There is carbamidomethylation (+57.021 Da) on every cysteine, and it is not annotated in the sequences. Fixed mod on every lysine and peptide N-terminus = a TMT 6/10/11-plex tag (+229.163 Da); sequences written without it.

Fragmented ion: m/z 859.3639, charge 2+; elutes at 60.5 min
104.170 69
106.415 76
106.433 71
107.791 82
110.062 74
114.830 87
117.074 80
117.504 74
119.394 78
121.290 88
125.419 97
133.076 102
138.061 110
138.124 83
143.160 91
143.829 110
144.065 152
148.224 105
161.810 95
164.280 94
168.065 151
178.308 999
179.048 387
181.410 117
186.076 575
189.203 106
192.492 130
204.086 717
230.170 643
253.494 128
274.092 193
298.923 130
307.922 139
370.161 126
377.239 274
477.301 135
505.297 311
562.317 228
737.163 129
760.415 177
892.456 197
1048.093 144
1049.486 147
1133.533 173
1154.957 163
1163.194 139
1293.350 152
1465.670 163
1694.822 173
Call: FQGPTCETCQTC
Estimated probability: 0.99
Next best: none
Calculated mass: 1716.7109 Da
Bond coverage: 6 of 11
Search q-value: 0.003
Protein match: Integrin beta-1 (Itgb1, P09055)
Precursor neutral mass: 1716.713 Da
Order not fixed by the main ion series: P4-T5, C6-E7, T8-T11
Annotated peaks:
179.048,y1
230.170,tag ion
377.239,b1
477.301,a2
505.297,b2
562.317,b3
760.415,b5
1049.486,b7

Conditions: Material from Mus musculus was analysed. Recorded for this sample: material: jejunal tissue. The sample was digested using trypsin. Fragment spectra were generated by HCD and measured on Orbitrap Fusion Lumos.